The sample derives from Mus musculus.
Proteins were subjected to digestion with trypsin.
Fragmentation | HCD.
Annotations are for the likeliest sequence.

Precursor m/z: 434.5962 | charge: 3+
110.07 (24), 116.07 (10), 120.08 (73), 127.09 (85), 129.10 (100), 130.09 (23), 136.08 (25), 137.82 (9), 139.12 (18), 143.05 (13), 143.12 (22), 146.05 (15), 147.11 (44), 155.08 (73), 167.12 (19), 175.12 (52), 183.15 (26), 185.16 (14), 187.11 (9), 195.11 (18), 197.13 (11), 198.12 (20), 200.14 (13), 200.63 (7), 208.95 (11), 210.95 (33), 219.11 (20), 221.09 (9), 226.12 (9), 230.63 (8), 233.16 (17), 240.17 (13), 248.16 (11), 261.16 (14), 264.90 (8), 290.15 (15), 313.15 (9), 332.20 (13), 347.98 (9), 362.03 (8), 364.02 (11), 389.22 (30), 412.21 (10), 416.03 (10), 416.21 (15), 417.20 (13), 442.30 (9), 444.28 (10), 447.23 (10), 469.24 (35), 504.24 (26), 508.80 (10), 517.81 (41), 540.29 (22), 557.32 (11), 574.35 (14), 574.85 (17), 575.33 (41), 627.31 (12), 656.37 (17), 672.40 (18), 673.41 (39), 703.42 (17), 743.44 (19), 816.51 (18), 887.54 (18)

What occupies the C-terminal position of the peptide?
Lysine, i.e. K.

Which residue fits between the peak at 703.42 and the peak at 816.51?
Between the peaks lies a gap of 113.09, matching leucine or isoleucine (L/I), for which the residue mass is 113.08.

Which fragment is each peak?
{"y1 +K": 147.11, "y4 +WNK": 575.33, "y5 +K": 703.42, "y6 +L": 816.51, "y7 +A": 887.54, "y7^2": 444.28, "y8^2 +F": 517.81, "y9^2 +I": 574.35, "b2 +GP": 155.08, "y1-H2O": 129.10, "y1-NH3": 130.09, "y4-H2O": 557.32, "a2": 127.09, "a3": 240.17, "internal IFA": 332.20, "imm(F)": 120.08, "y9^2+i": 574.85}

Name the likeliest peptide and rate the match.
GPIFALKWNKK
Estimated probability: 99%
Other possibilities: nothing close

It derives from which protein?
F-box-like/WD repeat-containing protein TBL1X (Tbl1x, Q9QXE7), residues 280 to 290; it is shared, with other genes numbering 1.